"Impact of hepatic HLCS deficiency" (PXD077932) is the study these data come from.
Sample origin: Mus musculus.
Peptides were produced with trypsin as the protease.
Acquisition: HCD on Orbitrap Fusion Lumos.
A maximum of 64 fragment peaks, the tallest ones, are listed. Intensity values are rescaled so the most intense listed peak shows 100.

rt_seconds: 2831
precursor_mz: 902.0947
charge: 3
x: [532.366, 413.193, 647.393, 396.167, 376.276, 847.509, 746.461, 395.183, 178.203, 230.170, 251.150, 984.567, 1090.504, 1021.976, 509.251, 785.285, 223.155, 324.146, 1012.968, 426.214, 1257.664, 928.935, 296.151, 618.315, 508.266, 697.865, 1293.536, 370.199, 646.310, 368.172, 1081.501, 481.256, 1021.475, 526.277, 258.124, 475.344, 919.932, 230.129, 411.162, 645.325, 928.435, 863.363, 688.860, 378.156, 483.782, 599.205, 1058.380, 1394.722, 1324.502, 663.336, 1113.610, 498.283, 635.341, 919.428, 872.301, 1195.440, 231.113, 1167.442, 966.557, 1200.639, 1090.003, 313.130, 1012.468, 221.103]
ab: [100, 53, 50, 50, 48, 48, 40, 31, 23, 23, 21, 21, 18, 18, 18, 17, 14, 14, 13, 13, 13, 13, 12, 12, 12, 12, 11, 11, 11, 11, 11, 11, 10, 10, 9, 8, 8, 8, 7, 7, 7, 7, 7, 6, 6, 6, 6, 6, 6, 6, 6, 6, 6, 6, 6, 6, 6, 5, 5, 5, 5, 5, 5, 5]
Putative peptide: QFHLHWGSSDDHGSEHTVDGVK[TMT6plex] - secure
PTMs: a TMT 6/10/11-plex tag on K22
Molecular formula: C115[13C]4H171N34[15N]O38
Mass error: -0.2 ppm
Explained intensity: 80%
Cleavages seen: 15 of 21
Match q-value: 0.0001
Taxon: Mus musculus
Ion assignments: 223.155 int(HL-CO) | 230.170 tag ion | 251.150 int(HL) | 258.124 b2-H2O | 296.151 int(HW-CO) | 324.146 int(HW) | 376.276 y1 | 395.183 b3-H2O | 396.167 b3-NH3 | 411.162 int(HGSE) | 413.193 b3 | 475.344 y2 | 483.782 y7-H2O²⁺ | 498.283 a4 | 508.266 b4-H2O | 509.251 b4-NH3 | 526.277 b4 | 532.366 y3 | 635.341 a5 | 645.325 b5-H2O | 646.310 b5-NH3 | 647.393 y4 | 663.336 b5 | 688.860 y11-H2O²⁺ | 697.865 y11²⁺ | 746.461 y5 | 847.509 y6 | 919.428 y16-H2O²⁺ | 919.932 y16-H2O²⁺ iso1 | 928.435 y16²⁺ | 928.935 y16²⁺ iso1 | 966.557 y7-H2O | 984.567 y7 | 1012.468 y17-H2O²⁺ | 1012.968 y17-NH3²⁺ | 1021.475 y17²⁺ | 1021.976 y17²⁺ iso1 | 1090.003 y18²⁺ | 1113.610 y8 | 1200.639 y9 | 1257.664 y10 | 1293.536 b11-NH3 | 1394.722 y11